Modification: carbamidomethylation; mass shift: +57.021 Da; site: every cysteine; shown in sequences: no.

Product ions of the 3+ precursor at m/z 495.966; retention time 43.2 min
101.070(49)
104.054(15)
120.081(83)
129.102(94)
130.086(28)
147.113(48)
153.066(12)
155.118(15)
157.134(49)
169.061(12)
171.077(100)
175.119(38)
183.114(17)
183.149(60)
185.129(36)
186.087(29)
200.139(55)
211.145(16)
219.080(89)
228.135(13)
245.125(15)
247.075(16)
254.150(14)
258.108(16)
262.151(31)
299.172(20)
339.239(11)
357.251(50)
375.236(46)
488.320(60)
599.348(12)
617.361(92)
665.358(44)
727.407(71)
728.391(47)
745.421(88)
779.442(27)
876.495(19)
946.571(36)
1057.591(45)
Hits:
#1 LANIQGGFSIKPIK 90%
Mods: none; Formula: C69H116N18O18; Share of listed intensity explained: 31%; Bonds covered: 5 of 13; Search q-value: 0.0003; Source protein: Signal peptide peptidase SppA (sppA, S5ZZ90); Protein positions: 540-553; Residues whose order the peaks leave open: L1-A2, I4-Q5, G6-K11, P12-I13
Marked peaks:
101.070(49) [immonium Q]
104.054(15) [unknown]
120.081(83) [immonium F]
129.102(94) [y1-H2O+]
130.086(28) [y1-NH3+]
147.113(48) [y1+]
153.066(12) [unknown]
155.118(15) [unknown]
157.134(49) [a2+]
169.061(12) [unknown]
171.077(100) [unknown]
175.119(38) [unknown]
183.114(17) [unknown]
183.149(60) [unknown]
185.129(36) [b2+]
186.087(29) [unknown]
200.139(55) [unknown]
211.145(16) [unknown]
219.080(89) [unknown]
228.135(13) [unknown]
245.125(15) [unknown]
247.075(16) [unknown]
254.150(14) [unknown]
258.108(16) [unknown]
262.151(31) [unknown]
299.172(20) [b3+]
339.239(11) [y3-H2O+]
357.251(50) [y3+]
375.236(46) [unknown]
488.320(60) [unknown]
599.348(12) [unknown]
617.361(92) [unknown]
665.358(44) [unknown]
727.407(71) [unknown]
728.391(47) [unknown]
745.421(88) [unknown]
779.442(27) [unknown]
876.495(19) [unknown]
946.571(36) [y9+]
1057.591(45) [unknown]
Likely interfering peptide: DMQELLSR, charge 2, m/z 496.25; its peaks: y1+ 175.119, b2+ 247.075, y2+ 262.151, y3+ 375.236, y4+ 488.320, y5+ 617.361, y6+ 745.421

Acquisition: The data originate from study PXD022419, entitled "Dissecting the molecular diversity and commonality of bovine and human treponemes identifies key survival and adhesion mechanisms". The protein sample was treated with trypsin for digestion. The spectra were recorded on Q Exactive.